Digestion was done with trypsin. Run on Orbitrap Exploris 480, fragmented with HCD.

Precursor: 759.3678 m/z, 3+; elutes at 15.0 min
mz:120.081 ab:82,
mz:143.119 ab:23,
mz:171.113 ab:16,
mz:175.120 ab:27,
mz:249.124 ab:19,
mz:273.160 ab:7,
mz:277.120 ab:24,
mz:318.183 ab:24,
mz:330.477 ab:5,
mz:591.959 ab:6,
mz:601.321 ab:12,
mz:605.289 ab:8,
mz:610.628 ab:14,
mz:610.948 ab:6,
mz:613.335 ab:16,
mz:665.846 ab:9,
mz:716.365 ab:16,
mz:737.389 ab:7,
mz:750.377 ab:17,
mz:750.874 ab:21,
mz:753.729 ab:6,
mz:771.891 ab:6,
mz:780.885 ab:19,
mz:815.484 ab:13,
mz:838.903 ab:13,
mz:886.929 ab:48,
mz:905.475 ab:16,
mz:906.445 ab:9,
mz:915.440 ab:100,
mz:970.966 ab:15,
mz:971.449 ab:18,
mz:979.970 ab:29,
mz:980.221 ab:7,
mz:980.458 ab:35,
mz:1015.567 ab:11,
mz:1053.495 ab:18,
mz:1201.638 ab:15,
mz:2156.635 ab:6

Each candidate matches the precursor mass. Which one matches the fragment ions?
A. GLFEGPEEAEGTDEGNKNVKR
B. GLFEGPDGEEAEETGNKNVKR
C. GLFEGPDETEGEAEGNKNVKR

Pick C, GLFEGPDETEGEAEGNKNVKR. Matching the b and y ions to the spectrum gives 8 for A, 9 for B and 13 for C.

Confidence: almost certain
Peak identities:
- 120.081: immonium F
- 143.119: a2
- 171.113: b2
- 175.120: y1
- 249.124: internal-FE-CO
- 277.120: internal-FE
- 318.183: b3
- 601.321: y11++
- 665.846: y12++
- 716.365: y13++
- 780.885: y14++
- 815.484: y7
- 886.929: y16++
- 915.440: y17++
- 971.449: y18-NH3++
- 1015.567: y9
- 1053.495: y19++
- 1201.638: y11